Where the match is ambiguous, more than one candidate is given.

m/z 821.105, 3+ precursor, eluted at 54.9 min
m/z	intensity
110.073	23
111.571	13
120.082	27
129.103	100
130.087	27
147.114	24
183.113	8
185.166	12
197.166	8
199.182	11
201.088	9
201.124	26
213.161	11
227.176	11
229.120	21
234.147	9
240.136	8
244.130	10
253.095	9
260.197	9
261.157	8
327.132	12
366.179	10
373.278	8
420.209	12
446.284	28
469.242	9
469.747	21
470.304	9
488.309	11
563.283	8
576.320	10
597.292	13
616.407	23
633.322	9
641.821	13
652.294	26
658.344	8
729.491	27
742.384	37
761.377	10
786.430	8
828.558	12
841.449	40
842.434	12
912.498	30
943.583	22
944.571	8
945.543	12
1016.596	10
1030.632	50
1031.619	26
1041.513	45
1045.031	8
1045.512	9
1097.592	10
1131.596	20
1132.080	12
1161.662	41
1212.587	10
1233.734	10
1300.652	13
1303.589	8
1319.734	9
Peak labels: y(1) +K = 147.114; y(2) +L = 260.197; y(3) +I = 373.278; y(4) +D = 488.309; y(5) +K = 616.407; y(6) +L = 729.491; y(7) +V = 828.558; y(8) +D = 943.583; y(9) +S = 1030.632; y(10) +M = 1161.662; y(12) +SA = 1319.734; y(21)++ = 1131.596; b(7) = 742.384; b(8) +V = 841.449; b(9) +A = 912.498; b(10) +E = 1041.513; b(13) +TSA = 1300.652; b(20)++ = 1045.031; y(1)-H2O = 129.103; y(1)-NH3 = 130.087; y(4)-H2O = 470.304; b(2)-NH3 = 183.113; b(6)-NH3 = 597.292; b(11)-NH3++ = 563.283; b(12)-NH3 = 1212.587; b(13)-H2O++ = 641.821; internal VL-CO = 185.166; internal IL-CO = 199.182; internal AE = 201.088; internal DI-CO = 201.124; internal VL = 213.161; internal IL = 227.176; internal DI = 229.120; internal KD = 244.130
Rank 1: KALGEDQVAETSAMSDVLKDILK
How sure: 99%
PTMs: none
Elemental formula: C105H181N27O38S
Theoretical neutral mass: 2460.2782 Da
Matched intensity: 65%
Cleavages seen: 16 of 22
Source protein: C2 domain-containing protein 2 (C2CD2, Q9Y426)
Measured neutral mass: 2460.293 Da
Stretches of unproven order: K1-A2, L3-Q7, S12-A13

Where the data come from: The biological material was derived from Homo sapiens. Note that fragmentation was by HCD.